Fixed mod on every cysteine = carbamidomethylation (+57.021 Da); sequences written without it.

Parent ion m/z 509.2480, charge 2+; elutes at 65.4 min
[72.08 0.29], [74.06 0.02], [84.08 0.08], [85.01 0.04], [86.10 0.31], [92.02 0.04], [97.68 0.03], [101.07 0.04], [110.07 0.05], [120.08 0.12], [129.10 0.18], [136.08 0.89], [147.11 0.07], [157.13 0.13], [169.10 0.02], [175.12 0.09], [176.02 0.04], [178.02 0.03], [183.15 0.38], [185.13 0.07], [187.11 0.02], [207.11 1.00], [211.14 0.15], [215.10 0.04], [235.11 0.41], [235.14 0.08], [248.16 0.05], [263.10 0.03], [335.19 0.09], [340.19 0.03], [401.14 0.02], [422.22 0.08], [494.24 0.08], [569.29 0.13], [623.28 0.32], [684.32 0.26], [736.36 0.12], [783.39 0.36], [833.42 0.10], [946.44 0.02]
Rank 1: AYVDFSSTK, probability 0.99
Modified residues: none
Theoretical neutral mass: 1016.4815 Da
Precursor mass error: -0.0 ppm
Bonds covered: 8 of 8
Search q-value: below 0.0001
Organism: Leishmania tarentolae
Order not fixed by the main ion series: none
Peak annotations: imm. V = 72.08 | imm. T = 74.06 | imm. K-17 = 84.08 | imm. F = 120.08 | y1-18 = 129.10 | imm. Y = 136.08 | y1 = 147.11 | internal VD-28 = 187.11 | a2 = 207.11 | internal VD = 215.10 | b2 = 235.11 | y2 = 248.16 | internal DF = 263.10 | y3 = 335.19 | y4 = 422.22 | y5 = 569.29 | y6 = 684.32 | y7 = 783.39 | y8 = 946.44
Probably mixed in: LAPIETSMR (2+), giving y1 = 175.12 | b2 = 185.13 | y4 = 494.24 | y5 = 623.28 | y6 = 736.36 | y7 = 833.42

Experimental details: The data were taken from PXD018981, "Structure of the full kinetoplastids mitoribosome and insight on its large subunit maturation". The study covers Leishmania tarentolae and Trypanosoma cruzi cruzi. The protein sample was treated with trypsin for digestion. Instrument and fragmentation method: Q Exactive, HCD.